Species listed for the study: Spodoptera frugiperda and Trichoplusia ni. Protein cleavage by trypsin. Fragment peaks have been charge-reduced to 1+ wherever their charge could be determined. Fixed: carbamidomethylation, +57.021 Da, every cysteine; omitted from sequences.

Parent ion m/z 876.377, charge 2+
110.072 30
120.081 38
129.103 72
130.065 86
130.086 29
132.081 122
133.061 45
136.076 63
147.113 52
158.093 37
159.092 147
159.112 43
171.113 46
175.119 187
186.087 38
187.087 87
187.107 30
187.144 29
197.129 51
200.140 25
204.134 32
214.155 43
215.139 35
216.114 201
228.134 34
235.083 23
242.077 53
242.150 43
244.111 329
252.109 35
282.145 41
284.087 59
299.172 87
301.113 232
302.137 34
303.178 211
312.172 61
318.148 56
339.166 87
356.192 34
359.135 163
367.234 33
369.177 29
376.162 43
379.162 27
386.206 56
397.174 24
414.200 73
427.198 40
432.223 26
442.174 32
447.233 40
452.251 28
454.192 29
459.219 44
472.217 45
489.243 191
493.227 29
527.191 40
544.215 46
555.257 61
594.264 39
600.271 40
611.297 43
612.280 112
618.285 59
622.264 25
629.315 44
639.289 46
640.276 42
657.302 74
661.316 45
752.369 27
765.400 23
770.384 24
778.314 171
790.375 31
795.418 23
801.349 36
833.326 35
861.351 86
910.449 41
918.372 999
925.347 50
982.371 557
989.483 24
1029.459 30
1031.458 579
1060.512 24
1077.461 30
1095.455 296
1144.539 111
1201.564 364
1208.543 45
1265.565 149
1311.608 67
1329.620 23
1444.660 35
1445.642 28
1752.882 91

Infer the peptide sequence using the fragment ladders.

Precursor m/z 876.377, charge 2+, neutral mass 1750.739 Da.

Here is the y series, read from the C-terminus and starting from water plus a proton (19.018):
y1 175.119: +156.101 = R
y2 303.178: +128.059 = Q
y3 432.223: +129.045 = E
y4 489.243: +57.020 = G
y5 618.285: +129.042 = E
y6 778.314: +160.029 = C(+57.02)
y7 925.347: +147.033 = M(+15.99)
y8 982.371: +57.024 = G
y9 1095.455: +113.084 = L/I
y10 1208.543: +113.088 = L/I
y11 1265.565: +57.022 = G
Delta mass, final y ion to intact peptide (MH+): 486.18 = an unassigned stretch

b ions in order from the N-terminus, measured from a proton (1.007):
b2 244.111: +243.104 = a gap that may be D + K, or D + Q, or E + N, or G + W (this step gives no order)
b3 359.135: +115.024 = D
b5 544.215: +185.080 = a gap that may be A + N, or G + Q (this step gives no order)
b6 657.302: +113.087 = L/I
b7 770.384: +113.082 = L/I

From b 359.135, y 1265.565 and the neutral mass: 128.05 = Q

Combined: [gap 243.104]DQGLLGM(ox)CEGEQR. These steps give only the mass of each gap. Read L as L or I.

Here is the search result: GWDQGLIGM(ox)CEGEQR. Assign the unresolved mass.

- GW: calculated 243.101, observed 243.104
Its calculated mass is 1750.740 Da, and the precursor gives 1750.739.

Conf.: 99%
Interpreted peaks: 175.119 is y1, 303.178 is y2, 432.223 is y3, 489.243 is y4, 618.285 is y5, 778.314 is y6, 925.347 is y7, 982.371 is y8, 1095.455 is y9, 1208.543 is y10, 1265.565 is y11, 244.111 is b2, 359.135 is b3, 544.215 is b5, 657.302 is b6, 770.384 is b7, 158.093 is y1-NH3, 472.217 is y4-NH3, 600.271 is y5-H2O, 861.351 is y7-CH4SO, 918.372 is y8-CH4SO, 1031.458 is y9-CH4SO, 1144.539 is y10-CH4SO, 1201.564 is y11-CH4SO, 1329.620 is y12-CH4SO, 527.191 is b5-NH3, 639.289 is b6-H2O, 640.276 is b6-NH3, 752.369 is b7-H2O, 216.114 is a2, 299.172 is internal-QGL, 301.113 is internal-DQG, 318.148 is internal-IGM(ox), 414.200 is internal-DQGL, 159.092 is W immonium